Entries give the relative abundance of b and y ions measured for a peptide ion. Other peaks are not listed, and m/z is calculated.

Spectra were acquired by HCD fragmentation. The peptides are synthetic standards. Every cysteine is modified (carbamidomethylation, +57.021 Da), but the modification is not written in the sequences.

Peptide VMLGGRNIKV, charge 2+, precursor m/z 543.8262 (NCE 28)
118.086;323 [y1+]
231.116;6288 [b2+]
246.181;2258 [y2+]
344.200;645 [b3+]
359.265;323 [y3+]
372.230;323 [y7++]
428.772;4033 [y8++]
485.287;1129 [b9++]
494.292;7094 [y9++]
686.431;806 [y6+]
728.387;645 [b7+]
743.452;5483 [y7+]
841.471;3225 [b8+]
856.536;9999 [y8+]
969.566;323 [b9+]
987.577;1451 [y9+]

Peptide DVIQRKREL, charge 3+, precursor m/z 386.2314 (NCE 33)
215.103;300 [b2+]
351.224;400 [y5++]
415.254;6401 [y6++]
417.246;100 [y3+]
471.796;9999 [y7++]
521.330;800 [y8++]
545.341;300 [y4+]

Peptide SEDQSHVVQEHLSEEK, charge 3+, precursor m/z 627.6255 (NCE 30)
147.113;1999 [y1+]
217.082;4499 [b2+]
276.155;3000 [y2+]
332.109;1300 [b3+]
371.690;1500 [y6++]
392.167;200 [b7++]
405.198;200 [y3+]
436.211;200 [y7++]
460.167;200 [b4+]
492.230;2600 [y4+]
500.241;500 [y8++]
505.731;200 [b9++]
547.199;200 [b5+]
549.775;1500 [y9++]
599.309;1300 [y10++]
605.314;2400 [y5+]
638.781;2400 [b11++]
667.839;3000 [y11++]
684.258;800 [b6+]
695.323;1500 [b12++]
711.355;3899 [y12++]
738.839;1200 [b13++]
742.373;1800 [y6+]
775.384;1300 [y13++]
783.327;1300 [b7+]
803.361;2199 [b14++]
832.897;9999 [y14++]
867.882;2400 [b15++]
871.416;1300 [y7+]
882.395;1100 [b8+]
897.419;700 [y15++]
999.474;1300 [y8+]
1010.454;600 [b9+]
1098.543;1800 [y9+]
1139.496;1200 [b10+]
1197.611;700 [y10+]

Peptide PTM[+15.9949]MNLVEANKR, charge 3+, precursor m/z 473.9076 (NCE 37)
175.119;6498 [y1+]
199.108;1000 [b2+]
244.651;200 [y4++]
303.214;1000 [y2+]
346.143;1500 [b3+]
358.706;200 [y6++]
417.257;700 [y3+]
477.184;900 [b4+]
488.294;4199 [y4+]
591.227;3000 [b5+]
617.337;9999 [y5+]
716.405;2900 [y6+]
829.489;500 [y7+]
943.532;700 [y8+]
1074.572;700 [y9+]